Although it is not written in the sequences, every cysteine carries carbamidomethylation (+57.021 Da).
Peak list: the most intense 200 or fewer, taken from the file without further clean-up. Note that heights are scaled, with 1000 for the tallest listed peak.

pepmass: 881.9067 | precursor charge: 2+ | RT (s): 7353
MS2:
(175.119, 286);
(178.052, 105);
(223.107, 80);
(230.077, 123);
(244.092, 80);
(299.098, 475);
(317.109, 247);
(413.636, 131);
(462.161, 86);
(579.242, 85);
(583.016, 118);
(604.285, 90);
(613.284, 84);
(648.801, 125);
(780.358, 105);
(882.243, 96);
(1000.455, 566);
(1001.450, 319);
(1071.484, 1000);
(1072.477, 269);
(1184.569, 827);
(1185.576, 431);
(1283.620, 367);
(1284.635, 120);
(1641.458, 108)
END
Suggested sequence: DNSYVIAGYYQANER - very high, 99%
Modified residues: none | Precursor mass error: +1.7 ppm | Explained intensity: 73% | Bonds covered: 7 of 14 | Order not fixed by the main ion series: D1-N2, Y4-V5, G8-Y9, Y10-E14
Ions assigned:
175.119 y1+
230.077 b2+
244.092 NE internal
299.098 b3-H2O+
317.109 b3+
462.161 b4-H2O+
579.242 b5+
780.358 y6+
1000.455 y8+
1001.450 y8+ isotope
1071.484 y9+
1184.569 y10+
1185.576 y10+ isotope

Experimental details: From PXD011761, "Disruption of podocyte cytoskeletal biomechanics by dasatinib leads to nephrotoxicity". Sampled organism(s): Mus musculus. The sample: strain: conditionally immortalized mouse podocyte line; material: differentiated podocytes (cultured cells); treatment: dasatinib; dose: 2 µM; time: 1 h treatment; extract: phosphotyrosine immunoprecipitation, in-gel trypsin digest. The digesting enzyme was trypsin. The experiment used Q Exactive as its mass spectrometer.